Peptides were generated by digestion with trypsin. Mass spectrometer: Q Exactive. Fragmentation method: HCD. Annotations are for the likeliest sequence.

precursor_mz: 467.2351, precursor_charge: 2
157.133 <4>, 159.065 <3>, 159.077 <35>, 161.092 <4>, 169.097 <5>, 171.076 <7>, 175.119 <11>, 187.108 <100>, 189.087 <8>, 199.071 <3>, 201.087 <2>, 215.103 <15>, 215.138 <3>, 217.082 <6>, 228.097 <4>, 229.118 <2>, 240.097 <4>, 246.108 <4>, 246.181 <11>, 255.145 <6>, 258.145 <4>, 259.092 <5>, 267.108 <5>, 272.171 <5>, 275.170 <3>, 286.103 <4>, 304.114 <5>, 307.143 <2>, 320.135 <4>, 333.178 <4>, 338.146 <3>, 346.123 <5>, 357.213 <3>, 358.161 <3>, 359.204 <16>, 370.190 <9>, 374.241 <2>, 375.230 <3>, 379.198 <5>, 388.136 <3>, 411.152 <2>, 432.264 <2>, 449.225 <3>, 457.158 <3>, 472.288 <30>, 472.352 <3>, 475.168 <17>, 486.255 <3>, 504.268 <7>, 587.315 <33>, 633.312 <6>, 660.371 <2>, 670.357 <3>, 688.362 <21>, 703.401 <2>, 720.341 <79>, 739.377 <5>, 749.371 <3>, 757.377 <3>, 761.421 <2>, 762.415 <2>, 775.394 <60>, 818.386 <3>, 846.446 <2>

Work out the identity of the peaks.
y1 (175.119), y2 (272.171), y3 (359.204), y4 (472.288), y5 (587.315), y6 (688.362), y7 (775.394), b2 (159.077), b3 (246.108), y2-NH3 (255.145), y6-H2O (670.357), y7-H2O 2+ (379.198), b3-H2O (228.097), int(STD-H2O) (286.103), int(STD) (304.114)

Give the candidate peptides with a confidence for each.
1. SASTDLSPR (prob. 99%)